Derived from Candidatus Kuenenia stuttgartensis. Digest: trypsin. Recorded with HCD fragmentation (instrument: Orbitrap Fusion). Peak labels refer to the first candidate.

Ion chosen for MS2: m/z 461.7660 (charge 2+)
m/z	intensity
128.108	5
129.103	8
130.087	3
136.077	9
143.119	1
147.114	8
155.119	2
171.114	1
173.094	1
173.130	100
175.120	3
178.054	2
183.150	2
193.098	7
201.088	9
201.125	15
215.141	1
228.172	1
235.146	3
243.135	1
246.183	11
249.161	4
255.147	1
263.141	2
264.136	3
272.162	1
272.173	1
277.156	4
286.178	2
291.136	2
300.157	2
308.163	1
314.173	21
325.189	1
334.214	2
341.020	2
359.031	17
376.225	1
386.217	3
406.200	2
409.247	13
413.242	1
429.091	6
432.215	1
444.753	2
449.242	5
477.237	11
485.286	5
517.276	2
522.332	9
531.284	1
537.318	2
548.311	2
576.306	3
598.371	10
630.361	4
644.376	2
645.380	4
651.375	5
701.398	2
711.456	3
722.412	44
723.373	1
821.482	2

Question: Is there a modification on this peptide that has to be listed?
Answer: No reportable modification.

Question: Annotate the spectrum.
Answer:
173.13	a2
722.41	y6
314.17	internal-AEI
201.13	b2
409.25	y3
477.24	internal-AEIY
246.18	y2
522.33	y4
201.09	internal-AE
136.08	imm(Y)
147.11	y1
129.10	y1-H2O
651.38	y5
277.16	internal-IY
249.16	internal-IY-CO
130.09	y1-NH3
235.15	internal-YV-CO
821.48	y7
406.20	internal-EIY
300.16	internal-VAE
263.14	internal-YV
413.24	internal-VAEI
173.09	internal-AE-CO
243.14	internal-EI
143.12	internal-VA-CO
171.11	internal-VA
272.16	b3
376.23	internal-IYV
215.14	internal-EI-CO
228.17	y2-H2O

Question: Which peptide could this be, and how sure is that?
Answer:
#1 TVAEIYVK 99%

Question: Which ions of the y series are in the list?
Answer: y1, y2, y3, y4, y5, y6 and y7.

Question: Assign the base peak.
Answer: Ion a2 is the peak at m/z 173.130: the first 2 residues (TV), charge 1+, minus CO.

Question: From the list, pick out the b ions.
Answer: b2 and b3.